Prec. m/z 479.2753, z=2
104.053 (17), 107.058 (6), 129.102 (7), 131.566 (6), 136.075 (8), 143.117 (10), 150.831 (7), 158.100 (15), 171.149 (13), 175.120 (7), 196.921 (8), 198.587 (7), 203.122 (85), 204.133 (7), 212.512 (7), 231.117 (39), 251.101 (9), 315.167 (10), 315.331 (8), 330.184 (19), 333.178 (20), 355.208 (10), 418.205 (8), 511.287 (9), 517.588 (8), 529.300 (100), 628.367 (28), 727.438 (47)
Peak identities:
104.053 immonium M
129.102 y1-H2O
203.122 a2
204.133 y2
231.117 b2
315.167 y3-H2O
330.184 b3
333.178 y3
511.287 y5-H2O
529.300 y5
628.367 y6
727.438 y7
Leading candidate: MVVVPVEGK
Confidence in the match: 99%
Modified residues: none
Theoretical neutral mass: 956.5365 Da
Error: -0.5 ppm
Share of listed intensity explained: 74%
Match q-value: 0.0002
Source protein: Anthranilate phosphoribosyltransferase (trpD, A0A0D8FU01)
Species: Ferrimicrobium acidiphilum
Order not shown by the fragments: M1-V2, P5-V6, G8-K9

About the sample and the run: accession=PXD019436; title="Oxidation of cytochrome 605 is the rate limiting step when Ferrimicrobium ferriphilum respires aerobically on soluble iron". The analysed material came from Ferrimicrobium acidiphilum DSM 19497. Recorded for this sample: strain: DSM 19497; material: cells. enzyme=trypsin. Spectra were recorded on Orbitrap Fusion using HCD fragmentation.